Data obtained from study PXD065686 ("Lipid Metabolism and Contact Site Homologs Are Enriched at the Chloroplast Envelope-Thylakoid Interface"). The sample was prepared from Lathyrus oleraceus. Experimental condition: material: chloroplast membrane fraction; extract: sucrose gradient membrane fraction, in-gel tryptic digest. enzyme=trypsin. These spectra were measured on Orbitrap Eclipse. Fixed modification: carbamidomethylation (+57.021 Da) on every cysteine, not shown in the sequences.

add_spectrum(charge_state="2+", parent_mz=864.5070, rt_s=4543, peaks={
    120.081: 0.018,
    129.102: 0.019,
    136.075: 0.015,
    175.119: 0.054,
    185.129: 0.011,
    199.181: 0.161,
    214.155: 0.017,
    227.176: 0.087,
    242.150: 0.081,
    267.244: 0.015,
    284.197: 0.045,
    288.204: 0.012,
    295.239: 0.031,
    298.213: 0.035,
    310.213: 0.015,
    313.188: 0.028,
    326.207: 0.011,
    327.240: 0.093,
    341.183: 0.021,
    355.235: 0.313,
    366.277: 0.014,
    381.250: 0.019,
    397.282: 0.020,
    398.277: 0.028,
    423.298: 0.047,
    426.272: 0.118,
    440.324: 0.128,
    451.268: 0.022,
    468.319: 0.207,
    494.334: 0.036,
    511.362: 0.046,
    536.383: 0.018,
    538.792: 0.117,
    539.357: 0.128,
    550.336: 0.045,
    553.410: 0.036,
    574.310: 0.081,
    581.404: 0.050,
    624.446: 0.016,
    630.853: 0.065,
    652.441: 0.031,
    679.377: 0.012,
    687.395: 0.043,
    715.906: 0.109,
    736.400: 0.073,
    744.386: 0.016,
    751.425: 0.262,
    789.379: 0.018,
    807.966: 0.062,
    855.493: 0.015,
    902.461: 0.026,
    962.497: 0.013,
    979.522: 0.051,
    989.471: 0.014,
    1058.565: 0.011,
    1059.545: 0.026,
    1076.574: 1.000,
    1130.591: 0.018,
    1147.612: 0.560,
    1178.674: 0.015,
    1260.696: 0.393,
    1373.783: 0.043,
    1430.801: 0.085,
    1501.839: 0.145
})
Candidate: IIAGLLAPDKGEVYIR [almost certain, 99%]
Mods: none | Molecular formula: C80H134N20O22 | Error: +0.7 ppm | Intensity explained: 87% | Bond coverage: 14 of 15 | Protein match: Protein TRIGALACTOSYLDIACYLGLYCEROL 3 (KIW84_033443, A0A9D4XVZ3) | Location: 131-146 | Observed mass: 1726.999 Da
Annotated peaks: y1 175.12, y2 288.20, y3 451.27, y4 550.34, y5 679.38, y6 736.40, y8 979.52, y9 1076.57, y9²⁺ 538.79, y10 1147.61, y10²⁺ 574.31, y11 1260.70, y11²⁺ 630.85, y12 1373.78, y12²⁺ 687.40, y13 1430.80, y13²⁺ 715.91, y14 1501.84, y14²⁺ 751.43, y15²⁺ 807.97, b2 227.18, b3 298.21, b4 355.24, b5 468.32, b6 581.40, b7 652.44, b12 1178.67, y8-NH3 962.50, y9-H2O 1058.57, y9-NH3 1059.55, y10-NH3 1130.59, a2 199.18, a4 327.24, a5 440.32, a6 553.41, a7 624.45, internal IA 185.13, internal IAG 242.15, internal GLL 284.20, internal PDK 341.18, immonium Y 136.08